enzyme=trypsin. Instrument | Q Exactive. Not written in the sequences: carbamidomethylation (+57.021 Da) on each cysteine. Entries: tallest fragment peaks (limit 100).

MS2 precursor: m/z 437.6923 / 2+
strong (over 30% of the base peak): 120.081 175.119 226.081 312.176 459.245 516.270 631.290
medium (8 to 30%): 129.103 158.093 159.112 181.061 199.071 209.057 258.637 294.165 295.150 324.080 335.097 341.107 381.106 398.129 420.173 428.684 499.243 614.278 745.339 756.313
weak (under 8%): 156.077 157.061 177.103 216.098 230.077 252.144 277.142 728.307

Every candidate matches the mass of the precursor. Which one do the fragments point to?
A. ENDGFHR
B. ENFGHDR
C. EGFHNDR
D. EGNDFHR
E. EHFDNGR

Best fit: A
In terms of matched b and y ions, the counts are 7 for A, 3 for B, 2 for C, 4 for D and 2 for E.

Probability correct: 0.99
Peak annotations:
m/z 175.12: y1+
m/z 312.18: y2+
m/z 459.25: y3+
m/z 516.27: y4+
m/z 258.64: y4++
m/z 631.29: y5+
m/z 745.34: y6+
m/z 158.09: y1-NH3+
m/z 294.17: y2-H2O+
m/z 295.15: y2-NH3+
m/z 499.24: y4-NH3+
m/z 614.28: y5-NH3+
m/z 728.31: y6-NH3+
m/z 226.08: b2-H2O+
m/z 341.11: b3-H2O+
m/z 398.13: b4-H2O+
m/z 216.10: a2+
m/z 428.68: prec-H2O++
m/z 230.08: internal ND
m/z 120.08: immonium F